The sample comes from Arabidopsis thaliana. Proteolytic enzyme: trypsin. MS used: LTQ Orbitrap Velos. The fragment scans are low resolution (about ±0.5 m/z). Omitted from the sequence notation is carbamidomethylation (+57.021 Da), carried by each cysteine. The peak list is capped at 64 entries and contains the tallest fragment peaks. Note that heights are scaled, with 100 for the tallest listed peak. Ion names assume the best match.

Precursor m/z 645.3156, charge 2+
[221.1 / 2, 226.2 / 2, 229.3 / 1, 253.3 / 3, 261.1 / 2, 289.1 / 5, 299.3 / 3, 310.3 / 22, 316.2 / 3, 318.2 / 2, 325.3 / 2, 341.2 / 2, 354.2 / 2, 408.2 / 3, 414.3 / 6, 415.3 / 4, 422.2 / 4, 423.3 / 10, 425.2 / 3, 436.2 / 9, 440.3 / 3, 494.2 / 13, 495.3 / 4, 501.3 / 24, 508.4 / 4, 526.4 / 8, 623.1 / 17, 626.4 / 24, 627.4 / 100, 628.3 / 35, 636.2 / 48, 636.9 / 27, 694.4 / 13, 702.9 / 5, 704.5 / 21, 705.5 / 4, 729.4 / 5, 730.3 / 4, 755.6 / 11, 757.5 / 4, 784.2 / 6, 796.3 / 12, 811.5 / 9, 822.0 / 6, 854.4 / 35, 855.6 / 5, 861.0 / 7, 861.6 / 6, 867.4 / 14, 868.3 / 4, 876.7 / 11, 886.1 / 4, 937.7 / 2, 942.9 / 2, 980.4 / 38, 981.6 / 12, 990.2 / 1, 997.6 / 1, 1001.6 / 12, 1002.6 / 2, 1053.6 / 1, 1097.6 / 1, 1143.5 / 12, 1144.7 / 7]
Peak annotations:
m/z 310.3: y2
m/z 423.3: y3
m/z 494.2: y4
m/z 694.4: y6
m/z 854.4: y7
m/z 1001.6: y8
m/z 501.3: y8++
m/z 289.1: b2
m/z 436.2: b3
m/z 796.3: b6
m/z 867.4: b7
m/z 980.4: b8
m/z 1143.5: b9
m/z 261.1: a2
m/z 408.2: a3
m/z 636.2: precursor-H2O++
m/z 495.3: y4 13C
m/z 855.6: y7 13C
m/z 868.3: b7 13C
m/z 1002.6: y8 13C
m/z 1144.7: b9 13C
Sequence: [Formyl]-FLFCAEAIYK
Confidence: 0.90
Other possibilities: none
PTMs: formylation on the N-terminus
Elemental formula: C62H88N12O16S
Precursor error: +0.3 ppm
Explained intensity: 44%
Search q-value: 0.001
Residues whose order the peaks leave open: F1-L2, A5-E6